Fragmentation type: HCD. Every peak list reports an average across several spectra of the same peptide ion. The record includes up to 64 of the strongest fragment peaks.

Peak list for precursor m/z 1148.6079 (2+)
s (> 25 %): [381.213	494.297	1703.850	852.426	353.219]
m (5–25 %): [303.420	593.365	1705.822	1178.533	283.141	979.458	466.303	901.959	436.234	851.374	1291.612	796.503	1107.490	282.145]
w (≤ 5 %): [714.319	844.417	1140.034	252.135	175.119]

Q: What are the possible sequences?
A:
- Q(pyro)VAVLVPTTLLAQQHYDNFR (99%)

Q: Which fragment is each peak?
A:
175.12,y1 +R
436.23,y3 +NF
714.32,y5 +YD
851.37,y6 +H
1107.49,y8 +QQ
1178.53,y9 +A
1291.61,y10 +L
1703.85,y14
852.43,y14++
901.96,y15++ +V
282.15,b3 +Q(pyro)VA
381.21,b4 +V
494.30,b5 +L
593.37,b6 +V
353.22,a4
466.30,a5

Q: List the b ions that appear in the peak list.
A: b3, b4, b5 and b6.

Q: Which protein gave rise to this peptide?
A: Transcription-repair-coupling factor (mfd, P30958), residues 651 to 670.

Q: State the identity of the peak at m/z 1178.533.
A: m/z 1178.533 is y9: the last 9 residues (AQQHYDNFR), charge 1+.

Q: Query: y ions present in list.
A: y1, y3, y5, y6, y8, y9, y10, y14 and y15.